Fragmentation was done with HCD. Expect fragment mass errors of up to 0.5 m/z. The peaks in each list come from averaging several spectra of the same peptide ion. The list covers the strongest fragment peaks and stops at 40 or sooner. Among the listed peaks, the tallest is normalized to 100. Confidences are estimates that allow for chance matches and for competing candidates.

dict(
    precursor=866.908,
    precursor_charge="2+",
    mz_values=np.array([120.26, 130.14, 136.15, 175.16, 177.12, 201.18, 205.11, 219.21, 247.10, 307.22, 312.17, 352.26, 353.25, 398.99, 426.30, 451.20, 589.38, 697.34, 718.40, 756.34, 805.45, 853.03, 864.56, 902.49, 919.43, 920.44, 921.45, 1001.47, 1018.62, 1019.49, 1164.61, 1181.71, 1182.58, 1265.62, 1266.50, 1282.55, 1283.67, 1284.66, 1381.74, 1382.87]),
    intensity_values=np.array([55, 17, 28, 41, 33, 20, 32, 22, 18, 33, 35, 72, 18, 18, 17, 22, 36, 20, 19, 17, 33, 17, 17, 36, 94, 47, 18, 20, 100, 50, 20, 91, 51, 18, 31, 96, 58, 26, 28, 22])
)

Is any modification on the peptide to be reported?
Nope.

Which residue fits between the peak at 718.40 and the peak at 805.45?
The two peaks differ by 87.05; this matches serine (S), residue mass 87.03.

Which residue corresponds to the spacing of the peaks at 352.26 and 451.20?
The gap equals 98.94 and corresponds to valine (V), which has a residue mass of 99.07.

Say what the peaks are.
175.16 y1 +R, 312.17 y2 +H, 426.30 y3 +N, 589.38 y4 +Y, 718.40 y5 +E, 805.45 y6 +S, 919.43 y7 +N, 1018.62 y8 +V, 1181.71 y9 +Y, 1282.55 y10 +T, 1381.74 y11 +V, 205.11 b2 +GF, 352.26 b3 +F, 451.20 b4 +V, 1001.47 y8-NH3, 1164.61 y9-NH3, 1265.62 y10-NH3, 697.34 b6-H2O, 177.12 a2, 120.26 immonium F, 136.15 immonium Y, 353.25 b3 isotope, 920.44 y7 isotope, 1019.49 y8 isotope, 1182.58 y9 isotope, 1283.67 y10 isotope, 1382.87 y11 isotope

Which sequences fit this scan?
{"GFFVTYVNSEYNHR": "high"}

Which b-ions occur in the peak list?
b2, b3 and b4.

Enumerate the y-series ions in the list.
y1, y2, y3, y4, y5, y6, y7, y8, y9, y10 and y11.

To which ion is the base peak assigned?
m/z 1018.62, ion y8, the last 8 residues (VNSEYNHR), charge 1+.

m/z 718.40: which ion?
At m/z 718.40 the ion is y5, which denotes the last 5 residues (EYNHR), charge 1+.